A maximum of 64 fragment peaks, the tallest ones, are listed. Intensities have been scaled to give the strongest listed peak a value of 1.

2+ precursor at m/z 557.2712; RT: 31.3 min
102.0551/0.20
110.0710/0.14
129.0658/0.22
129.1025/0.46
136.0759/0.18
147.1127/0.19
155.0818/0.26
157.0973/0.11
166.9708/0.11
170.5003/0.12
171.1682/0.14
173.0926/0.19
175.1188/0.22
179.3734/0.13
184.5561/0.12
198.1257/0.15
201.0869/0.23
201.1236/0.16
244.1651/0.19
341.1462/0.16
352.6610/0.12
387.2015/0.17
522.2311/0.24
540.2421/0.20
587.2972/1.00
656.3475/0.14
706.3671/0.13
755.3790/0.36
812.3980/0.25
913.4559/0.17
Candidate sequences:
  EATGPAPSPMR (99%)
Molecular formula: C46H76N14O16S
Calculated monoisotopic mass: 1112.5284 Da
Precursor mass error: -0.5 ppm
Matched intensity: 43%
Bonds covered: 4 of 10
Protein: Cell division cycle protein 20 homolog (Cdc20, Q9JJ66)
Measured neutral mass: 1112.528 Da
Order not fixed by the main ion series: E1-A2, T3-G4, P5-A6, P7-M10
Labelled peaks:
175.12	y(1) +R
587.30	y(5)
755.38	y(7) +PA
913.46	y(9) +TG
201.09	b(2) +EA
341.15	b(4)-H2O
102.06	a(1)
173.09	a(2)
155.08	int(GP)

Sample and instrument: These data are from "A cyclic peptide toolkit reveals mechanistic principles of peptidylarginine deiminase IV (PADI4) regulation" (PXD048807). organism=Mus musculus. Sample details: strain: E14 mouse embryonic stem cells; material: cell lysate; genotype: stable expression of human PADI4; extract: cyclic peptide pull-down. Digestion was done with trypsin. MS/MS on Q Exactive, fragmentation by HCD.